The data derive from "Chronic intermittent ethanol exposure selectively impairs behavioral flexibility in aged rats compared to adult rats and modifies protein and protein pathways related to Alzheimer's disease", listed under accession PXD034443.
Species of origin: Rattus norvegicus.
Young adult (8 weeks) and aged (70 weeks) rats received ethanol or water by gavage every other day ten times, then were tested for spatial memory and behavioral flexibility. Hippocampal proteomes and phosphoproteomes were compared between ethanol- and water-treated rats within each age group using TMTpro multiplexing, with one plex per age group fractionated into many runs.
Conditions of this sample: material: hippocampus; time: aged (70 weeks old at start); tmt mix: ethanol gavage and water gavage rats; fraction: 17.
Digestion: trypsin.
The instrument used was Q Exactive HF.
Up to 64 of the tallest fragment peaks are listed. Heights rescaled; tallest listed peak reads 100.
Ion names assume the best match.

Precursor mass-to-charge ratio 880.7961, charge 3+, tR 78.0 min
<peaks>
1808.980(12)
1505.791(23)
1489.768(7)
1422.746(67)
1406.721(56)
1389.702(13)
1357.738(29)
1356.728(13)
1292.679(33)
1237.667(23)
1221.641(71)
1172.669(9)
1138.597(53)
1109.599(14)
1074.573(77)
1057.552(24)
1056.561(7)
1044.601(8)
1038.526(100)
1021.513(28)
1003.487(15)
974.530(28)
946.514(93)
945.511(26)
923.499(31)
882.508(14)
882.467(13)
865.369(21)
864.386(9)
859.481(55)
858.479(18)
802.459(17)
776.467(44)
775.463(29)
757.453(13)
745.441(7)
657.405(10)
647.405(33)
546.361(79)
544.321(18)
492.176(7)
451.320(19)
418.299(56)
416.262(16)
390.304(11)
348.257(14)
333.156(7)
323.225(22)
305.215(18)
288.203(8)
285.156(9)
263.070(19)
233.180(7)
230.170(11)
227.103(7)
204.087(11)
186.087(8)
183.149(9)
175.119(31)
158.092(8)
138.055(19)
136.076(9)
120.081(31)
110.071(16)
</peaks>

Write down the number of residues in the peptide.
22 amino acid residues.

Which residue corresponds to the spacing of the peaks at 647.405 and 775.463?
The residue matching the gap of 128.058 is glutamine (Q), residue mass 128.059.

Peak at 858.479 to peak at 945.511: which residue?
The gap comes to 87.032. The residue that fits is serine (S), residue mass 87.032.

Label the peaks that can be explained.
546.36 b2 | 418.30 b1 | 647.41 b3 | 120.08 immonium F | 175.12 y1 | 775.46 b4 | 945.51 y10 | 305.22 tag ion | 544.32 y5 | 858.48 y9 | 416.26 y4 | 757.45 b4-H2O | 390.30 a1 | 657.41 y6 | 285.16 int. VNA | 158.09 y1-NH3 | 288.20 y2 | 333.16 int. NAF | 492.18 int. TQM(+15.99)D

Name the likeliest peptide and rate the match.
{"(+304.21)-IQTQM(+15.99)DVVNAFQSGGSIQGALR": "very strong"}